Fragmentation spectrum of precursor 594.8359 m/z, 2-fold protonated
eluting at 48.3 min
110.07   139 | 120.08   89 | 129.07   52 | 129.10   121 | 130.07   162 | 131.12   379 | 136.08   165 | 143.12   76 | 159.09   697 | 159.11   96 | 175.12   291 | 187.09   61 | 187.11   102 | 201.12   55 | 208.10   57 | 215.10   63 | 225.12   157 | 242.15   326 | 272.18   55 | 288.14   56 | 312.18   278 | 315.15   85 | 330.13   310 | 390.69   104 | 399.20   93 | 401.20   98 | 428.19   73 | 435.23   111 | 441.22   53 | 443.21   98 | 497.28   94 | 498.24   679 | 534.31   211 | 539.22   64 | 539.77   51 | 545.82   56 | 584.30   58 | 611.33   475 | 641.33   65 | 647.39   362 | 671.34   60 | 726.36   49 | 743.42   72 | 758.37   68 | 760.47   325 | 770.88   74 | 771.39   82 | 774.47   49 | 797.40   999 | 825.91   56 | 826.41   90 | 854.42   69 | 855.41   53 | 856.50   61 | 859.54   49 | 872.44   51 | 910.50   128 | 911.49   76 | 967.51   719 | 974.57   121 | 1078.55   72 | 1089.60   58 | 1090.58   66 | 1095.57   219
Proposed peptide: VN(deam)DVLIVPYR (0.99)
Mass error: +1.9 ppm
Cleavages seen: 8 of 9
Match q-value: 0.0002
Species: Homo sapiens
Residues whose order the peaks leave open: P8-Y9
Assigned peaks: 647.39 y5, 760.47 y6, 330.13 b3, 175.12 y1, 534.31 y4, 136.08 immonium Y, 974.57 y8, 435.23 y3, 187.11 a2, 443.21 internal N(deam)DVL, 215.10 b2, 1089.60 y9, 859.54 y7

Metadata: Taxonomy: Homo sapiens. Sample details: material: cell lysate affinity pull-down. Digestion protease: trypsin. Mass spectrometer Q Exactive Plus, fragmentation HCD.